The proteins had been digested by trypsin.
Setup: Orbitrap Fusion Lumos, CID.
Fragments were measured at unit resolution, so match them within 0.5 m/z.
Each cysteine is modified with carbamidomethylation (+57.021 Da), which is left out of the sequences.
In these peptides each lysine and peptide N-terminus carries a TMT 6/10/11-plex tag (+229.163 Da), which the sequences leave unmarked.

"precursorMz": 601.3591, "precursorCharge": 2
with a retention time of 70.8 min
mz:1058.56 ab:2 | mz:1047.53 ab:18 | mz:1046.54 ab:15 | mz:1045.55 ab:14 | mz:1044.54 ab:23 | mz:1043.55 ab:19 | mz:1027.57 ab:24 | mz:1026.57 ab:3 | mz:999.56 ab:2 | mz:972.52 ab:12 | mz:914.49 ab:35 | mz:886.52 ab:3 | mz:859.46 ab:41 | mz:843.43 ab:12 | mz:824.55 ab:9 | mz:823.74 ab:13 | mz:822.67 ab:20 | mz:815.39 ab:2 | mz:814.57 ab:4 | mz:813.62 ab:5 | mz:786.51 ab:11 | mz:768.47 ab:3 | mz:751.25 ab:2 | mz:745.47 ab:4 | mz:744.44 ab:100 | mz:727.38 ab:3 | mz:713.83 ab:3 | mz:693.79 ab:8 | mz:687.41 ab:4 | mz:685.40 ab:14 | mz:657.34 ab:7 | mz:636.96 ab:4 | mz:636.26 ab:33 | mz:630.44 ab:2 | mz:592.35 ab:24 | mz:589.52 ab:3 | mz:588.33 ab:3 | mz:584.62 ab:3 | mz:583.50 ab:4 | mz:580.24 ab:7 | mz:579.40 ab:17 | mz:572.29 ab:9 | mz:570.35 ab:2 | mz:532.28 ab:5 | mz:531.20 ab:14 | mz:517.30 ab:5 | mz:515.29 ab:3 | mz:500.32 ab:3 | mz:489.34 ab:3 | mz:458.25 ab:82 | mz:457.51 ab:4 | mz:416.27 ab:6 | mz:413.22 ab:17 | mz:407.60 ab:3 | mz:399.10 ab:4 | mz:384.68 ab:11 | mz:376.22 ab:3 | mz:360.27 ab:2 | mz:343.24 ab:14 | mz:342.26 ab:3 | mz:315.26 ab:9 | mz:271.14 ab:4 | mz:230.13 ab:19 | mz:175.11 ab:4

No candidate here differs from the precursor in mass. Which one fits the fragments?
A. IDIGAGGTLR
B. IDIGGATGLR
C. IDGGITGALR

Select C (IDGGITGALR).

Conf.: high, 99%
Ions assigned: 175.11 (y1), 271.14 (y2-NH3), 315.26 (a1), 342.26 (y3-NH3), 343.24 (b1), 416.27 (y4), 458.25 (b2), 500.32 (y5-NH3), 515.29 (b3), 517.30 (y5), 572.29 (b4), 592.35 (precursor-H2O++), 630.44 (y6), 685.40 (b5), 687.41 (y7), 727.38 (y8-NH3), 744.44 (y8), 745.47 (y8 13C), 768.47 (b6-H2O), 786.51 (b6), 843.43 (b7), 859.46 (y9), 886.52 (a8), 914.49 (b8), 999.56 (a9), 1027.57 (b9)